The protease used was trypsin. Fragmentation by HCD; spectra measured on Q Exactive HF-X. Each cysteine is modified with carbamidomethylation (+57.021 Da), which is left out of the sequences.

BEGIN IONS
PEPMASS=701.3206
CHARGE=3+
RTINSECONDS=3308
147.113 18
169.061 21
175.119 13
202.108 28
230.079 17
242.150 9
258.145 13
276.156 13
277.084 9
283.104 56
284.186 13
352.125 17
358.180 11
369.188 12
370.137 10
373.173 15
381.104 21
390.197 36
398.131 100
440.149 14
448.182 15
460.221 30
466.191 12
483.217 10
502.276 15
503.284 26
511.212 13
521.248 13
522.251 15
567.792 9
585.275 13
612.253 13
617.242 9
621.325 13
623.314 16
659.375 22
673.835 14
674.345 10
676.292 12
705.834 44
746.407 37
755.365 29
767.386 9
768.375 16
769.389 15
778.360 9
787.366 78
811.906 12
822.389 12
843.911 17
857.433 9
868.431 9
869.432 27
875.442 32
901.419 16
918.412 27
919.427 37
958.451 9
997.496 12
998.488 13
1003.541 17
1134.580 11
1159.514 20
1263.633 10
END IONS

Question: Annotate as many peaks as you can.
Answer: 147.113 = y1, 276.156 = y2, 390.197 = y3, 503.284 = y4, 659.375 = y6, 746.407 = y7, 875.442 = y8, 1003.541 = y9, 502.276 = y9++, 1134.580 = y10, 567.792 = y10++, 1263.633 = y11, 705.834 = y12++, 787.366 = y13++, 843.911 = y14++, 901.419 = y15++, 958.451 = y16++, 258.145 = y2-H2O, 373.173 = y3-NH3, 857.433 = y8-H2O, 623.314 = y11-H2O++, 673.835 = y12-CH4SO++, 755.365 = y13-CH4SO++, 778.360 = y13-H2O++, 811.906 = y14-CH4SO++, 169.061 = b2-H2O, 283.104 = b3-H2O, 398.131 = b4-H2O, 511.212 = b5-H2O, 230.079 = int(ND), 277.084 = int(M[+15.9949]E), 440.149 = int(YM[+15.9949]E)

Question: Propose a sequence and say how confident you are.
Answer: EGNDLYM[+15.9949]EMKESGVINEK - 99%

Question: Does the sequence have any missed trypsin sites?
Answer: The number of missed sites is 1: after K10.

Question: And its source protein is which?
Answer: ATP synthase subunit beta, chloroplastic (atpB, D1J7B4), residues 197 to 214.

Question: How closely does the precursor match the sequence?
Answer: The theoretical value, m/z 701.3187, yields a relative error of +2.7 ppm.